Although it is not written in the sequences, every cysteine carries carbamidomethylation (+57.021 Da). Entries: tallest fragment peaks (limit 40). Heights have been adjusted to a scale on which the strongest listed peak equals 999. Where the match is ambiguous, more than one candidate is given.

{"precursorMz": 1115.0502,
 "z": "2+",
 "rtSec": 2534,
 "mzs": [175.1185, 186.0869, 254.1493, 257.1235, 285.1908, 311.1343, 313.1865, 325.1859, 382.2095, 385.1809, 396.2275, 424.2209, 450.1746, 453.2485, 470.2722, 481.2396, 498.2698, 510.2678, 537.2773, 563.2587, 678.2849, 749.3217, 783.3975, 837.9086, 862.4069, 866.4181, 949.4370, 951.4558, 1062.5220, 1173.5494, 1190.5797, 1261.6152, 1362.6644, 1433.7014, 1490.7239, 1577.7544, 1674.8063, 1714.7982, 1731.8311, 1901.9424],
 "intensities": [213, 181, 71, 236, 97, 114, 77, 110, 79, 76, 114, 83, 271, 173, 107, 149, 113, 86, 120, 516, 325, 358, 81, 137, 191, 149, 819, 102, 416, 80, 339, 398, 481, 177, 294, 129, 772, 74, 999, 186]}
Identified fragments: 175.1185 is y1 +R | 450.1746 is y3 +CD | 563.2587 is y4 +I | 678.2849 is y5 +D | 749.3217 is y6 +A | 862.4069 is y7 +L | 949.4370 is y8 +S | 1062.5220 is y9 +I | 1190.5797 is y10 +Q | 1261.6152 is y11 +A | 1362.6644 is y12 +T | 1433.7014 is y13 +A | 1490.7239 is y14 +G | 1577.7544 is y15 +S | 1674.8063 is y16 +P | 837.9086 is y16^2 | 1731.8311 is y17 +G | 866.4181 is y17^2 | 1901.9424 is y19 +GL | 186.0869 is b2 +GQ | 257.1235 is b3 +A | 385.1809 is b5 +AG | 498.2698 is b6 +L | 1173.5494 is y10-17 | 1714.7982 is y17-17 | 311.1343 is b4-17 | 481.2396 is b6-17 | 537.2773 is b7-18 | 470.2722 is a6 | 313.1865 is int AQI | 325.1859 is int GLGP
Top hit: GQAAGLGPSGATAQISLADICDR
Estimated confidence: 99%
Calculated mass: 2228.0855 Da; Precursor error: +0.1 ppm; Cleavages seen: 20 of 22; Organism: Toxoplasma gondii; Precursor neutral mass: 2228.086 Da; Order not fixed by the main ion series: G1-Q2, C21-D22

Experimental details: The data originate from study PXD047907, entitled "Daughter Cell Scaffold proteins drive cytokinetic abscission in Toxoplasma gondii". Sample organism: Toxoplasma gondii GT1. Sample details: material: tachyzoites. Digestion of the proteins employed trypsin. For these measurements the instrument was Q Exactive.